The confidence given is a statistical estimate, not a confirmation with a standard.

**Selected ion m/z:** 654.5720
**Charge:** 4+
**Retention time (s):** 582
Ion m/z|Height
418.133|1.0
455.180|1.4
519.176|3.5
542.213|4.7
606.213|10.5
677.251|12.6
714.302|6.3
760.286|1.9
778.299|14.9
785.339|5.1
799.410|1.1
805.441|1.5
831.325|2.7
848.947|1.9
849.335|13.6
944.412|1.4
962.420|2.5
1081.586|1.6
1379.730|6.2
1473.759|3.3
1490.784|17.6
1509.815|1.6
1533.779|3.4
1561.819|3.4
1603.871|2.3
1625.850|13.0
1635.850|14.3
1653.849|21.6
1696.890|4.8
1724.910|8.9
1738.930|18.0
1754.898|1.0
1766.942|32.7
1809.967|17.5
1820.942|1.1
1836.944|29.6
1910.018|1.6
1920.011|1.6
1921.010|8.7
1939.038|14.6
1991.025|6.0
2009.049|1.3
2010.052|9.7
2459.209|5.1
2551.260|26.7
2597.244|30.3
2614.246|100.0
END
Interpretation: (ac)-ASQKRPSQRHGSKYLATASTM(ox)DH
Conf.: 90%
Molecular formula: C108H175N37O37S
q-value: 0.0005
From protein: Myelin basic protein (Mbp, P02688)
Protein's organism: Rattus norvegicus
Order not shown by the fragments: A1-R9, H10-K13, S19-T20, M21-H23
Assignments: b15 1766.942; b14 1653.849; a15 1738.930; b13 1490.784; y7 778.299; b14-H2O 1635.850; y8 849.335; a14 1625.850; y6 677.251; y5 606.213; b18 2010.052; b17-H2O 1921.010; y7-CH4SO 714.302; y8-CH4SO 785.339; y5-CH4SO 542.213; b13-NH3 1473.759; y8-H2O 831.325; y9 962.420; y7-H2O 760.286; b9 1081.586; y9-H2O 944.412; y4-CH4SO 455.180; b16-NH3 1820.942; y3 418.133

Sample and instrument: organism=Rattus norvegicus. Conditions of this sample: material: striatal slice releasate; extract: C18 microbead capture. Peptides analyzed as is, no protease digest. The instrument in this experiment was timsTOF Pro 2.